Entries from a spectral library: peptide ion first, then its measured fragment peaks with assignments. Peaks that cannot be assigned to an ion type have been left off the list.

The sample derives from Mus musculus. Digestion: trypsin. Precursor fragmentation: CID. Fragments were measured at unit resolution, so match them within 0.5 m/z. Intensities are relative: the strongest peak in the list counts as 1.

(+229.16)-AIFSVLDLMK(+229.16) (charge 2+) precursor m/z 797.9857
m/z 620.28; intensity 1.000; id y3
m/z 788.92; intensity 0.762; id precursor-H2O(2+)
m/z 975.43; intensity 0.656; id b7
m/z 848.38; intensity 0.310; id y5
m/z 376.13; intensity 0.302; id y1
m/z 414.25; intensity 0.193; id b2
m/z 507.17; intensity 0.191; id y2
m/z 561.27; intensity 0.188; id b3
m/z 1219.59; intensity 0.129; id b9
m/z 301.11; intensity 0.095; id b1
Confidence: 0.99

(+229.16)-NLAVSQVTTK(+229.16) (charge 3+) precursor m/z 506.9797
m/z 471.27; intensity 1.000; id b7(2+)
m/z 563.29; intensity 0.523; id b9-H2O(2+)
m/z 500.87; intensity 0.476; id precursor-H2O(3+)
m/z 578.20; intensity 0.408; id y3
m/z 521.83; intensity 0.375; id b8(2+)
m/z 376.22; intensity 0.303; id y1
m/z 477.23; intensity 0.196; id y2
m/z 572.31; intensity 0.174; id b9(2+)
m/z 579.25; intensity 0.064; id y3+i
m/z 627.26; intensity 0.049; id b4
m/z 677.35; intensity 0.044; id y4
m/z 377.16; intensity 0.043; id y1+i
m/z 478.22; intensity 0.037; id y2+i
m/z 446.84; intensity 0.030; id y6(2+)
m/z 457.25; intensity 0.028; id b2
Confidence: 0.99

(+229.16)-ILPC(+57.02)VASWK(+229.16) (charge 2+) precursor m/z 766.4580
m/z 1076.37; intensity 1.000; id y7
m/z 456.20; intensity 0.500; id b2
m/z 1189.57; intensity 0.344; id y8
m/z 343.16; intensity 0.314; id b1
m/z 720.22; intensity 0.181; id y4
m/z 315.25; intensity 0.116; id a1
m/z 757.21; intensity 0.116; id precursor-H2O(2+)
m/z 1077.40; intensity 0.102; id y7+i
m/z 649.18; intensity 0.095; id y3
m/z 562.13; intensity 0.080; id y2
m/z 376.12; intensity 0.078; id y1
m/z 428.26; intensity 0.076; id a2
m/z 883.22; intensity 0.063; id b6
m/z 812.18; intensity 0.062; id b5
m/z 595.15; intensity 0.061; id y8(2+)
m/z 457.16; intensity 0.046; id b2+i
m/z 650.26; intensity 0.040; id y3+i
m/z 970.31; intensity 0.036; id b7
m/z 538.77; intensity 0.033; id y7(2+)
m/z 1156.31; intensity 0.029; id b8
m/z 784.39; intensity 0.029; id a5
m/z 721.27; intensity 0.026; id y4+i
m/z 1157.45; intensity 0.014; id b8+i
m/z 884.25; intensity 0.013; id b6+i
Confidence: 0.99

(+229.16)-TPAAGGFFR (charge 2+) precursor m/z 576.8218
m/z 822.27; intensity 1.000; id y8
m/z 567.75; intensity 0.699; id precursor-H2O(2+)
m/z 570.42; intensity 0.410; id b4
m/z 331.13; intensity 0.309; id b1
m/z 831.32; intensity 0.164; id b7
m/z 303.18; intensity 0.139; id a1
m/z 725.27; intensity 0.087; id y7
m/z 428.24; intensity 0.059; id b2
m/z 175.08; intensity 0.028; id y1
m/z 499.12; intensity 0.026; id b3
Confidence: 0.99

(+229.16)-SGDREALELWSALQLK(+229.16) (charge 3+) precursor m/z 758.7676
m/z 893.72; intensity 1.000; id y13(2+) or b14(2+)
m/z 829.65; intensity 0.706; id b13(2+)
m/z 737.68; intensity 0.476; id b11(2+)
m/z 489.28; intensity 0.468; id y2
m/z 694.09; intensity 0.405; id b10(2+)
m/z 617.30; intensity 0.366; id y3
m/z 753.01; intensity 0.359; id precursor-H2O(3+)
m/z 773.30; intensity 0.302; id b12(2+)
m/z 950.05; intensity 0.285; id b15(2+)
m/z 764.07; intensity 0.265; id b12-H2O(2+)
m/z 544.46; intensity 0.260; id b8(2+)
m/z 376.21; intensity 0.255; id y1
m/z 715.22; intensity 0.215; id y10(2+)
m/z 888.40; intensity 0.192; id y6
m/z 801.35; intensity 0.138; id y5
m/z 490.45; intensity 0.124; id y2+i
m/z 618.29; intensity 0.124; id y3+i
m/z 728.21; intensity 0.122; id b11-H2O(2+)
m/z 802.35; intensity 0.070; id y5+i
m/z 889.43; intensity 0.069; id y6+i
m/z 377.11; intensity 0.053; id y1+i
m/z 1074.43; intensity 0.041; id y7
Confidence: 0.99

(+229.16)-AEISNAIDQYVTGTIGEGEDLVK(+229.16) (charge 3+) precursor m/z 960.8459
m/z 1253.50; intensity 1.000; id b22(2+)
m/z 894.64; intensity 0.605; id b15-H2O(2+)
m/z 376.20; intensity 0.345; id y1
m/z 1075.38; intensity 0.203; id y8
m/z 1204.04; intensity 0.189; id b21(2+)
m/z 889.24; intensity 0.132; id y6
m/z 1244.38; intensity 0.091; id b22-H2O(2+) or b22-NH3(2+)
m/z 475.17; intensity 0.086; id y2
m/z 1194.94; intensity 0.081; id b21-H2O(2+) or b21-NH3(2+)
m/z 377.28; intensity 0.077; id y1+i
m/z 1076.38; intensity 0.070; id y8+i
m/z 890.36; intensity 0.043; id y6+i
m/z 703.25; intensity 0.040; id y4
m/z 1334.47; intensity 0.036; id b10
m/z 928.40; intensity 0.035; id b7
m/z 588.29; intensity 0.034; id y3
m/z 773.77; intensity 0.033; id y13(2+)
m/z 1018.30; intensity 0.026; id y7
m/z 1534.49; intensity 0.023; id b12
m/z 1335.44; intensity 0.022; id b10+i
m/z 704.34; intensity 0.021; id y4+i
Confidence: 0.99